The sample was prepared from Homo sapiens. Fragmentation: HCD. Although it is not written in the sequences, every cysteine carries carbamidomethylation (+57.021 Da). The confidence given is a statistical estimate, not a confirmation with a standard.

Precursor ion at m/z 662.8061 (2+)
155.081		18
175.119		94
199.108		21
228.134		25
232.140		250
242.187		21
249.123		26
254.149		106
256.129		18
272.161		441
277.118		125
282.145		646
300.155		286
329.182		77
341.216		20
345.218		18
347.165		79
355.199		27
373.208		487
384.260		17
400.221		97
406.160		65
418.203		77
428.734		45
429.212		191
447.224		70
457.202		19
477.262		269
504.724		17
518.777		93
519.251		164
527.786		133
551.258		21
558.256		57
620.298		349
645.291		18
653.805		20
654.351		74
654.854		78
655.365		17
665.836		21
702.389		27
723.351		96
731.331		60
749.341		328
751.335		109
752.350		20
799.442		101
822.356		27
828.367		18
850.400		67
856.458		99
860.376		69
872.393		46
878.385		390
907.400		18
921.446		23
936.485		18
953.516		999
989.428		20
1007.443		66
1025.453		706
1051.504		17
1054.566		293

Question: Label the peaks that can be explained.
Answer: y1 +R 175.119; y2 +G 232.140; y3 +D 347.165; y4 +A 418.203; y5 +T 519.251; y6 +T 620.298; y7 +E 749.341; y8 +E 878.385; y9 +F 1025.453; b2 +[Acetyl]-EK 300.155; b3 +F 447.224; b7 907.400; y7-H2O 731.331; y8-H2O 860.376; y9-H2O 1007.443; b2-H2O 282.145; b3-H2O 429.212; b4-H2O 558.256; a2 272.161; internal FE-CO 249.123; internal FE 277.118; internal FEE 406.160

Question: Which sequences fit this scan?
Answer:
- [Acetyl]-EKFEETTADGR | 98%

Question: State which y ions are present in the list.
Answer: y1, y2, y3, y4, y5, y6, y7, y8 and y9.

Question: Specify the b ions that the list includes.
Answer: b2, b3 and b7.

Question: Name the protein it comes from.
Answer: Fatty acid-binding protein 5 (FABP5, Q01469), residues 71 to 81.

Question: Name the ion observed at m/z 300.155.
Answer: m/z: 300.155 | Ion: b2 | Description: the first 2 residues (EK), charge 1+